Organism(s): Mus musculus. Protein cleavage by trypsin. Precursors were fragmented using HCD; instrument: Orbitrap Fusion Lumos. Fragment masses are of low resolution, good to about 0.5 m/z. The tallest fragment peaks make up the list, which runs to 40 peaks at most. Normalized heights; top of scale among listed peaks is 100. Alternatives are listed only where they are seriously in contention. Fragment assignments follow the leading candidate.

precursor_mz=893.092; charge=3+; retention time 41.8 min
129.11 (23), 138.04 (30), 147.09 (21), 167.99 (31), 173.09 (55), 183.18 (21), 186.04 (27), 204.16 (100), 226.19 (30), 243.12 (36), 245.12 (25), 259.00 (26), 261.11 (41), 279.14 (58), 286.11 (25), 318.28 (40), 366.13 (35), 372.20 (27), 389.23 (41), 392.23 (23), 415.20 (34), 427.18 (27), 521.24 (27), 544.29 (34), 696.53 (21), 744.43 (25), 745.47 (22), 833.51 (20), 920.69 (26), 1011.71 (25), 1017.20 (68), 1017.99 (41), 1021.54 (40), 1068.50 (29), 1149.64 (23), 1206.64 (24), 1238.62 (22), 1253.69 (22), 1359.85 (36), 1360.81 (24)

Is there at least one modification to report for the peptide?
Yes. Modification(s): carbamylation on the N-terminus.

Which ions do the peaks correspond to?
- 129.11: y1-18
- 147.09: y1
- 173.09: b1
- 243.12: y2-18
- 261.11: y2
- 286.11: b2
- 392.23: y3
- 415.20: b3
- 521.24: y4
- 544.29: b4
- 744.43: b6 or y6-18
- 833.51: y7
- 1021.54: y9
- 1149.64: y11
- 1206.64: y12

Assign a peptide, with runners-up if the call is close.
{"(carb)-ELEEISERLEEAGGATSAQIEMNK": "very likely"}

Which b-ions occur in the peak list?
b1, b2, b3 and b4.

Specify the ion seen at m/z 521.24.
The identity of the m/z 521.24 peak is y4: the last 4 residues (EMNK), charge 1+.

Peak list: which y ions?
y1, y2, y3, y4, y7, y9, y11 and y12.